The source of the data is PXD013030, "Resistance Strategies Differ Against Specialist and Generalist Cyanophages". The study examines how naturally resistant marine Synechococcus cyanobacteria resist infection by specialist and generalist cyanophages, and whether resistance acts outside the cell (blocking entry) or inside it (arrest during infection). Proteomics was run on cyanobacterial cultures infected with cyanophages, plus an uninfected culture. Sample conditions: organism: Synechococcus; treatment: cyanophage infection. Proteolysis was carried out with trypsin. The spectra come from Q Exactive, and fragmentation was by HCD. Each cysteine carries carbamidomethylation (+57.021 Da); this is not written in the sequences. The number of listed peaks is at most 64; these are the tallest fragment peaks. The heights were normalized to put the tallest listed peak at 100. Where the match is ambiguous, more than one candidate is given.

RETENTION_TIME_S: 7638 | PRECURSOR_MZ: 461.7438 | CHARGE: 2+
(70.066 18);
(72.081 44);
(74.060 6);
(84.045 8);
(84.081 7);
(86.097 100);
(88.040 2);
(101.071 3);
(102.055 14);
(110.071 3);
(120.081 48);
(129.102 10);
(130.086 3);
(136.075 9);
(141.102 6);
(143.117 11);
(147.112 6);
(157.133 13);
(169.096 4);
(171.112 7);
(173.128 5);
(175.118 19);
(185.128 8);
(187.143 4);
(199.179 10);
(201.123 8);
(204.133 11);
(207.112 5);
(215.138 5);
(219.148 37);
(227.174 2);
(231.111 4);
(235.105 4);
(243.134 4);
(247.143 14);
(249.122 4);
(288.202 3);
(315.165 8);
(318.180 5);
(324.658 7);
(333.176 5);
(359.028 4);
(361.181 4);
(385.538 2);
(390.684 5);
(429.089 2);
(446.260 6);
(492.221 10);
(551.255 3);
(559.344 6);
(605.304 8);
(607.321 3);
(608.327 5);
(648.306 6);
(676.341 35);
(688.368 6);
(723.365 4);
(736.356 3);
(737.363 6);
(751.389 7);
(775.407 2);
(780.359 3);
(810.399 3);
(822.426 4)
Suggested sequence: FVALMADR
Posterior probability: 99%
Could also be: none
Modifications: none | Intensity explained: 59% | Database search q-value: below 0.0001 | Measured neutral mass: 921.473 Da | Order taken from the database: A6-D7
What each peak is: y1 = 175.118, y3 = 361.181, y4 = 492.221, y5 = 605.304, y6 = 676.341, y7 = 775.407, b2 = 247.143, b3 = 318.180, a2 = 219.148, internal VA-CO = 143.117, internal AL-CO = 157.133, internal VA = 171.112, internal AL = 185.128, immonium V = 72.081, immonium L/I = 86.097, immonium D = 88.040, immonium F = 120.081